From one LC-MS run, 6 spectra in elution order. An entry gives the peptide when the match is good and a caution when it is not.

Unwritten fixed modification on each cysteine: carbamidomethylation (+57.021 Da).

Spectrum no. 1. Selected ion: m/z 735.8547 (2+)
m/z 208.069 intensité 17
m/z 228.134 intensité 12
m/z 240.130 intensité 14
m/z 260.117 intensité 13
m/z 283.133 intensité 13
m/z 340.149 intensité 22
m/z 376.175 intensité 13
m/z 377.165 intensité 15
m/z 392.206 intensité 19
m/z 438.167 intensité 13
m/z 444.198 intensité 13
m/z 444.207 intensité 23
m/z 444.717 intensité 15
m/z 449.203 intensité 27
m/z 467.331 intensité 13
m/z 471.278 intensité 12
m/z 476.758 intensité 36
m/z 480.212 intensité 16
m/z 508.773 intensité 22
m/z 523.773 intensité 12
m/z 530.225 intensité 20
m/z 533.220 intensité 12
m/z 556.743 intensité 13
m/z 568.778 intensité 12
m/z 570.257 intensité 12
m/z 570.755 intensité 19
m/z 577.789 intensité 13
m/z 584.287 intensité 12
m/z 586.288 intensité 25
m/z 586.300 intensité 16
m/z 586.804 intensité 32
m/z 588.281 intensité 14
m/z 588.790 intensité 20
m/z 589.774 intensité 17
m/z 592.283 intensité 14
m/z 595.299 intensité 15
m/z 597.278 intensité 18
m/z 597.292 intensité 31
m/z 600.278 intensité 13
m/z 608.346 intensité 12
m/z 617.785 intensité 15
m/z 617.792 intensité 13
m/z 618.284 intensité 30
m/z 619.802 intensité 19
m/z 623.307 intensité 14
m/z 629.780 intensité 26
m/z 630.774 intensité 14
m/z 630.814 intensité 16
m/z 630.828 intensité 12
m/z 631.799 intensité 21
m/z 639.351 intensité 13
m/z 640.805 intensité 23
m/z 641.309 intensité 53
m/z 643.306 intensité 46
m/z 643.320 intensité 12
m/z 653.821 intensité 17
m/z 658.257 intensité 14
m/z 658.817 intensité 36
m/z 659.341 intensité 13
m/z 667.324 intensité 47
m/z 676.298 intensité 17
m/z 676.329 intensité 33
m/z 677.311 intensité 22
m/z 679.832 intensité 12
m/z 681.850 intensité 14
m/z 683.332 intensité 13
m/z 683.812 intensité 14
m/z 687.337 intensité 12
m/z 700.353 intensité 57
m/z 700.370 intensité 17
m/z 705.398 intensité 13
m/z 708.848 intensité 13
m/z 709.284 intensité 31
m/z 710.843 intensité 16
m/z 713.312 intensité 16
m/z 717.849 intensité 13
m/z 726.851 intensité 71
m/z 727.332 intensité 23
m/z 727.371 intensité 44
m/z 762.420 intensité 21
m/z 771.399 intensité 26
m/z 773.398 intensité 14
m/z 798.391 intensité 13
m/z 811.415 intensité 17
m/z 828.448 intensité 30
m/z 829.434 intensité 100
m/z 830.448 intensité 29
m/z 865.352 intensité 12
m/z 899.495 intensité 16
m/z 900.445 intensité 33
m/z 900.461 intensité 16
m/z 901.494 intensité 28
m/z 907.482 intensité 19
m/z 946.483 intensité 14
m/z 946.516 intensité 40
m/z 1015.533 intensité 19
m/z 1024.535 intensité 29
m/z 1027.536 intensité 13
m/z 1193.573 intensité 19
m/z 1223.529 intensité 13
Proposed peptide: VLGQLHGGPSSCSAT 99%
Intensity explained: 22% | Order not shown by the fragments: V1-L2, G3-G7, P9-S10
Assignments:
726.851	precursor-H2O++
667.324	b14-H2O++
946.516	b10+
676.329	b14++
709.284	y7+
597.292	b12++
629.780	y13++
640.805	b13++
727.332	precursor-NH3++
677.311	y14-H2O++
762.420	b8+
631.799	b13-H2O++
1193.573	b12+
1015.533	b11-H2O+
588.281	b12-H2O++
438.167	y4+
705.398	b7+

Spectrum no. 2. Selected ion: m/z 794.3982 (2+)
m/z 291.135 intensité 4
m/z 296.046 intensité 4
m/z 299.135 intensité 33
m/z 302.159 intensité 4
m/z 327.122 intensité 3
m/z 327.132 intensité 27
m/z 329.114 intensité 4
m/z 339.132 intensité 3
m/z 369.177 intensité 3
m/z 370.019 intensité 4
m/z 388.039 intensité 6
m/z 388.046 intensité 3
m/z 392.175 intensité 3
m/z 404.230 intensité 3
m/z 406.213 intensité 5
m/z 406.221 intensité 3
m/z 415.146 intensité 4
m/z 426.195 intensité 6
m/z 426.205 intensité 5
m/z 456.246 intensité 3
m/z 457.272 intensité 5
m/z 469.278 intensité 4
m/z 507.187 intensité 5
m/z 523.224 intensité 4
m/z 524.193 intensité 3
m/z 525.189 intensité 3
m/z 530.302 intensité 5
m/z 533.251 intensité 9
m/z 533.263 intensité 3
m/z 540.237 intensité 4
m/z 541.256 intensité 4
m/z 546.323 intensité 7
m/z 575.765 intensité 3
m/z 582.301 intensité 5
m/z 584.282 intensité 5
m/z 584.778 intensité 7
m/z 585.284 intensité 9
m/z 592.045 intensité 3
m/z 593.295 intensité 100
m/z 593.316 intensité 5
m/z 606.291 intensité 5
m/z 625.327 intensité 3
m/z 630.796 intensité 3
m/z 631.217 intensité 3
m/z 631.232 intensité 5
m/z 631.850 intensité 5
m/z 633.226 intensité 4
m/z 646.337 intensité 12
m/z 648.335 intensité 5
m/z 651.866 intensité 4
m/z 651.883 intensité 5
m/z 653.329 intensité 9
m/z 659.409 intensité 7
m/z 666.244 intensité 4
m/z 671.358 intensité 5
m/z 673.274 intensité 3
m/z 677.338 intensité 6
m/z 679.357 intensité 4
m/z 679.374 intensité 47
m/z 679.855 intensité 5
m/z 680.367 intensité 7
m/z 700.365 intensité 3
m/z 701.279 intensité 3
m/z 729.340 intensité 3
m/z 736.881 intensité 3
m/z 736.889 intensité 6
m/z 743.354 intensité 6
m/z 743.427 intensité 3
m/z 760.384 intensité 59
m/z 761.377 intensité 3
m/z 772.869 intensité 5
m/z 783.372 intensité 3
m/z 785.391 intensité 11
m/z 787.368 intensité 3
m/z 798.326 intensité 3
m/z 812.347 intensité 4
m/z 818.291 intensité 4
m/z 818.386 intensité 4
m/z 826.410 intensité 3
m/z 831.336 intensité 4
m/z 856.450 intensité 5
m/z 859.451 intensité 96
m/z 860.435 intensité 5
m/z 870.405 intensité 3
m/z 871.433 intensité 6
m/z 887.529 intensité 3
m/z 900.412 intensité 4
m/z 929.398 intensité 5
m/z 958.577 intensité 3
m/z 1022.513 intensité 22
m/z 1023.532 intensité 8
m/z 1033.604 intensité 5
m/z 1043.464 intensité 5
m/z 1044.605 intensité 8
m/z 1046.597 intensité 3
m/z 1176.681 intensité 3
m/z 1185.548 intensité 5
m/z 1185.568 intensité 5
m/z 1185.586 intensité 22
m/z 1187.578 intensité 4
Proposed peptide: DDPSQ[+0.9840]SANLLAEAKK 35%; DDPSQSAN[+0.9840]LLAEAKK 15%; anything else 50%
Same sequence; the site is what is uncertain.
Assignments for the first candidate:
679.374	y13++
785.391	precursor-H2O++
1044.605	y10+
546.323	y5+
659.409	y6+
929.398	b9+
457.272	y4-H2O+
415.146	b4+
736.881	y14++
631.217	b6+

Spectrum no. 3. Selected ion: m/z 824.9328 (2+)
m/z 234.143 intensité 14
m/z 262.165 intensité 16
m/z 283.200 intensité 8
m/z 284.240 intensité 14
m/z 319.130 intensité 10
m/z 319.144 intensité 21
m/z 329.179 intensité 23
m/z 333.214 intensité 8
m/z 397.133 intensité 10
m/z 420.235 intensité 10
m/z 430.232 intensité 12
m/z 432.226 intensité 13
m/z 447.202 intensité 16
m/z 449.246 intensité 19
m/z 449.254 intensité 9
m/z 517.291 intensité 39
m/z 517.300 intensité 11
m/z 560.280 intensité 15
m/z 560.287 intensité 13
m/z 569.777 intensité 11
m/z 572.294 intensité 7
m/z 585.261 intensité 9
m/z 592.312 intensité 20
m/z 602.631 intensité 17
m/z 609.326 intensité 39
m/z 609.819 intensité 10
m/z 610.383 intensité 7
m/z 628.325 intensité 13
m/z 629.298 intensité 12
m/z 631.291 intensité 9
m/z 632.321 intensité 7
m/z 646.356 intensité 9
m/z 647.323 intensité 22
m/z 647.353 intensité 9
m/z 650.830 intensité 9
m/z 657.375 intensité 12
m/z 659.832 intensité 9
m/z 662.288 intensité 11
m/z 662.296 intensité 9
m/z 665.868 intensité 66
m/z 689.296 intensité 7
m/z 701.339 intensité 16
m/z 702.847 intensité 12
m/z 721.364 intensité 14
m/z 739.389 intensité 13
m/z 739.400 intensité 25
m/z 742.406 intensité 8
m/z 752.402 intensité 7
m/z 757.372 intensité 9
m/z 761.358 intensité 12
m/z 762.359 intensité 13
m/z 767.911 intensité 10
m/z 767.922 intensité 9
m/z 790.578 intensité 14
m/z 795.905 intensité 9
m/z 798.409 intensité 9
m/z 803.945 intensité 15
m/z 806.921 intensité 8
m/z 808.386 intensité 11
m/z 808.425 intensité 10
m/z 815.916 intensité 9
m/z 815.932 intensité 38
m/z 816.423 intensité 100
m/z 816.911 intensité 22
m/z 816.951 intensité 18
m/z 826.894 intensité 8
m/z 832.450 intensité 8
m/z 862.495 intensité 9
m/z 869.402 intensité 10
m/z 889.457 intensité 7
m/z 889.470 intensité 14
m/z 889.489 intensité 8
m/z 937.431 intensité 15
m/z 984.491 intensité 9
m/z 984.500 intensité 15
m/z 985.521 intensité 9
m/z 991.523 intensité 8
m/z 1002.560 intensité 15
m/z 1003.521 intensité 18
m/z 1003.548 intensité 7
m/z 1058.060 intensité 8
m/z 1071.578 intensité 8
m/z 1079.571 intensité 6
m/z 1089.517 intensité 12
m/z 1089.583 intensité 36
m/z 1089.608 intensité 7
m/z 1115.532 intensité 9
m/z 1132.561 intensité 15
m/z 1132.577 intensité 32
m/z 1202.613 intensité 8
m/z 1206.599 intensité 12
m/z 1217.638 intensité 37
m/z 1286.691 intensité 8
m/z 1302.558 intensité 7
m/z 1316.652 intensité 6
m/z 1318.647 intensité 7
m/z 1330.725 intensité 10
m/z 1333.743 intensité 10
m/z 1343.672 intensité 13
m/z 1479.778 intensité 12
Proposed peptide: no peptide assigned

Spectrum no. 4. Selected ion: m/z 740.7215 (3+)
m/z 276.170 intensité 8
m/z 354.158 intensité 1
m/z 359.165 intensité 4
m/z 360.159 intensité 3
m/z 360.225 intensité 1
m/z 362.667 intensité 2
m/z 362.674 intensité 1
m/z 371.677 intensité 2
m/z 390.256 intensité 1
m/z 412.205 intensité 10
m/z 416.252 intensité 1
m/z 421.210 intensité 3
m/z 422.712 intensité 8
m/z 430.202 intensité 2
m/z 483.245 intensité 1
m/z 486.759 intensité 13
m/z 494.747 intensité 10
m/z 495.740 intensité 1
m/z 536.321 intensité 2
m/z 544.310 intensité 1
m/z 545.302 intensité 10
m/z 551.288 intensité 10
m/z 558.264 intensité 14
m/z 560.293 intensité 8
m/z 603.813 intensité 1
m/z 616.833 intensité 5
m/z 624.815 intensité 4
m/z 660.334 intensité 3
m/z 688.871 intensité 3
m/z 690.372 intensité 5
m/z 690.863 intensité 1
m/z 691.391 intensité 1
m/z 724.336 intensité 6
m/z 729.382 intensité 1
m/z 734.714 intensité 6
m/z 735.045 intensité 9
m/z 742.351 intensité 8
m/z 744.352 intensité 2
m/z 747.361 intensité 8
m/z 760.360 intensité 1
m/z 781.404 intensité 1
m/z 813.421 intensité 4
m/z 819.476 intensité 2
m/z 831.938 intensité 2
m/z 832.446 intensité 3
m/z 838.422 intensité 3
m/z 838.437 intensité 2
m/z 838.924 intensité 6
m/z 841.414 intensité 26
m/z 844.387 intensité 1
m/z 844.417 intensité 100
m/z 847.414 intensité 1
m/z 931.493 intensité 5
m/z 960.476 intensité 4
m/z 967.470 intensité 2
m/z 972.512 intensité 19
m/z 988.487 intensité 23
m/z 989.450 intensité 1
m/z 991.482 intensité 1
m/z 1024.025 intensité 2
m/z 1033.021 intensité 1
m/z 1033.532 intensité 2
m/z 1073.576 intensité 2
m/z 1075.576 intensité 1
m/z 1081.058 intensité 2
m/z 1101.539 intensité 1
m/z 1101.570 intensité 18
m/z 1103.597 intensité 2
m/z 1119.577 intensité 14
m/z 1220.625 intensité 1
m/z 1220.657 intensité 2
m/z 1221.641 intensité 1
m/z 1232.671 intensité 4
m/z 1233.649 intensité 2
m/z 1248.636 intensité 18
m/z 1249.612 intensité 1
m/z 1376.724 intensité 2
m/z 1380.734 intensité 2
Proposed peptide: none found

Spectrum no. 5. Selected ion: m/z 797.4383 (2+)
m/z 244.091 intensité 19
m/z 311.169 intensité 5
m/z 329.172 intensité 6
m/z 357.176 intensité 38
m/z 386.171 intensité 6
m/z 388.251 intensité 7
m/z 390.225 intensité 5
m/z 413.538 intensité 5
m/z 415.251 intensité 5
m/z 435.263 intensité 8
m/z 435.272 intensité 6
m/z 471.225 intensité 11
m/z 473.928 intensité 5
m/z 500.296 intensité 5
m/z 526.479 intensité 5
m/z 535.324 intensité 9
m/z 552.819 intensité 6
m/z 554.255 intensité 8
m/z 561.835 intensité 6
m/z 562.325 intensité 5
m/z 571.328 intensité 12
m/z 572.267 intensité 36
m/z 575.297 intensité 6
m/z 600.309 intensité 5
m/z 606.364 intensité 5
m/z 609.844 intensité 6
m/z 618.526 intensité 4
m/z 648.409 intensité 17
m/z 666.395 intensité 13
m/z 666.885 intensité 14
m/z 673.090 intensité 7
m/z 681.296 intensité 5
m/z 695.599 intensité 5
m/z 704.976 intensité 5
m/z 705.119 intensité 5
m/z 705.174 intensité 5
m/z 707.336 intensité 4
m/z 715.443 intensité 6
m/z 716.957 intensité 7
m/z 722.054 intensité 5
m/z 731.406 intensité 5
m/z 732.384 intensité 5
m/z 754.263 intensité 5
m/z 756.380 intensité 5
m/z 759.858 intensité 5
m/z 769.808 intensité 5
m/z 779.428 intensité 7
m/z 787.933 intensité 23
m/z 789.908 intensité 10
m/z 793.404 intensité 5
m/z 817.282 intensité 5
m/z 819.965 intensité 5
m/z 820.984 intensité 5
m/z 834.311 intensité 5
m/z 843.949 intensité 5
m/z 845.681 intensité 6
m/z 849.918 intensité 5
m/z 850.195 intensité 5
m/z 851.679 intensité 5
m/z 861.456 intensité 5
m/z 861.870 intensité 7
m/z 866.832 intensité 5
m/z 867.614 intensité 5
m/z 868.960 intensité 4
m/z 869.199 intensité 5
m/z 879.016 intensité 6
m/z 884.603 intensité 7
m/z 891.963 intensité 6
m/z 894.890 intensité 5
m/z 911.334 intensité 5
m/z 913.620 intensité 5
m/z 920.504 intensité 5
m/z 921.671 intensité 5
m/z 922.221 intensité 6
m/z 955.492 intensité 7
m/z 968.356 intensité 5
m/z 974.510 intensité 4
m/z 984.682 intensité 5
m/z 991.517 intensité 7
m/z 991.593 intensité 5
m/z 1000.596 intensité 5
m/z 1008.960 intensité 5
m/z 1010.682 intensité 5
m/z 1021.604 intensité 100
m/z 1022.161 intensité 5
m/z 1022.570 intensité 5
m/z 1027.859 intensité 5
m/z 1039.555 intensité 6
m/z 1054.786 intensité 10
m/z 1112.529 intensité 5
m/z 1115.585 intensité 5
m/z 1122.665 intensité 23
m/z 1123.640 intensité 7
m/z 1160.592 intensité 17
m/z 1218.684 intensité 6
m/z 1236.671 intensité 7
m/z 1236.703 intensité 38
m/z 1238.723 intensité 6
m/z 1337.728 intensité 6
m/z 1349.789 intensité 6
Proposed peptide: NEINTPYILFAAVK selected as M+1 99%
Intensity explained: 46% | Order not shown by the fragments: N1-E2, P6-I8, A11-K14
Assignments:
1021.604	y9+
1236.703	y11+
357.176	b3+
572.267	b5+
1122.665	y10+
787.933	precursor-H2O++
244.091	b2+
648.409	y6+
666.885	y12-NH3++
666.395	y12-H2O++
471.225	b4+
535.324	y5+
554.255	b5-H2O+
388.251	y4+
1218.684	y11-H2O+
609.844	y11-H2O++
1349.789	y12+
561.835	y10++
552.819	y10-H2O++
731.406	y13-NH3++

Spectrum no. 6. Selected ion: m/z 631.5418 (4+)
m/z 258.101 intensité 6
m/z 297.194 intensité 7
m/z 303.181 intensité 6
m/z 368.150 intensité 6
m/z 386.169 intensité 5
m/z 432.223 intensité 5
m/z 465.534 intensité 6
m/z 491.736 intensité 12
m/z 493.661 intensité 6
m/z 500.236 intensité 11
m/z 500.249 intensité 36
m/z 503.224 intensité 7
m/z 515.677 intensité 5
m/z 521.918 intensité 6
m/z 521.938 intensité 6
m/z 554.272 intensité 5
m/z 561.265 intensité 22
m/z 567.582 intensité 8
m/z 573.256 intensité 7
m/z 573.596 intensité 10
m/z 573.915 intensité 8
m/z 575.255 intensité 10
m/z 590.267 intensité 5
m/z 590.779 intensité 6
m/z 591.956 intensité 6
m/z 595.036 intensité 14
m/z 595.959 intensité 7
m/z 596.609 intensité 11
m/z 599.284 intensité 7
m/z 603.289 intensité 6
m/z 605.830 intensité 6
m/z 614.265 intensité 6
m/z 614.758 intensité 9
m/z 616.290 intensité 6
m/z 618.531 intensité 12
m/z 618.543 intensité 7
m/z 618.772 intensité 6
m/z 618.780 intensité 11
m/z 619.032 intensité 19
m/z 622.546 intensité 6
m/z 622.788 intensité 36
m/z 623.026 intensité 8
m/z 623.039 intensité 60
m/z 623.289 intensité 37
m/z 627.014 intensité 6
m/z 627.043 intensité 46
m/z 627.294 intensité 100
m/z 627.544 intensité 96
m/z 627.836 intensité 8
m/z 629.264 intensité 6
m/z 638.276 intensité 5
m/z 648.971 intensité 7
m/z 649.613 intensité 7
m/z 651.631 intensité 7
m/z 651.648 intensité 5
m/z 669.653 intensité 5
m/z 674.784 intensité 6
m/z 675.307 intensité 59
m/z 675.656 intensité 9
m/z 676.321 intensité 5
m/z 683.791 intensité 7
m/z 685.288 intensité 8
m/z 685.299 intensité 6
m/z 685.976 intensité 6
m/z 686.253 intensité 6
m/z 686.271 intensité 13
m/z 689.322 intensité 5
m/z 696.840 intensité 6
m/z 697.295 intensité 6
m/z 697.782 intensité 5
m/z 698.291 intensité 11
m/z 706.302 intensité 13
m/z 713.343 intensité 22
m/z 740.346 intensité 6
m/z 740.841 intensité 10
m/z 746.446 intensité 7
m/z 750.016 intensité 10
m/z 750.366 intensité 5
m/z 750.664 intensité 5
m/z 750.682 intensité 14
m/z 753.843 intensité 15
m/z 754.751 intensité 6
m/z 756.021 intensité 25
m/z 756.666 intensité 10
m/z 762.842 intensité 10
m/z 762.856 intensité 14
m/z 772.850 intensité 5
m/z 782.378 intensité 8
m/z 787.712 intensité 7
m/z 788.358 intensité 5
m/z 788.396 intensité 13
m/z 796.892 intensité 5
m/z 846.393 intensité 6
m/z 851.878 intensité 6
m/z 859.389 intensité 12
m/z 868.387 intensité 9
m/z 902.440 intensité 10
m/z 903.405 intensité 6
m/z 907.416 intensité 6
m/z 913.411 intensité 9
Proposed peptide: EQQNAFYEILHLPNLNEEQR and a calcium ion in place of two protons (+37.947 Da), position not fixed by the fragments 90%
Assignments:
627.294	precursor-NH3++++
627.544	precursor-NH3++++ M+1
675.307	y5+
627.043	precursor-H2O++++
500.249	y8++
756.021	y18+++
713.343	y17+++
561.265	y4+
753.843	b12-H2O++
788.396	y6+
706.302	b11++
859.389	b14-H2O++
491.736	y8-NH3++
762.842	b12++
902.440	y7+
868.387	b14++
599.284	y19++++
697.295	b11-H2O++
303.181	y2+
651.648	y15+++
386.169	b3+
697.782	b11-NH3++
432.223	y3+

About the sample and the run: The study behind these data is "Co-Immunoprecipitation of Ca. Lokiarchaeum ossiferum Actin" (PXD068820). Species of origin: Candidatus Lokiarchaeum ossiferum. Conditions of this sample: material: formaldehyde-crosslinked cell lysate; treatment: IgG beads (control); extract: immunoprecipitation, on-bead digest. Enzymatic digestion was performed using trypsin. The spectra were recorded on timsTOF HT.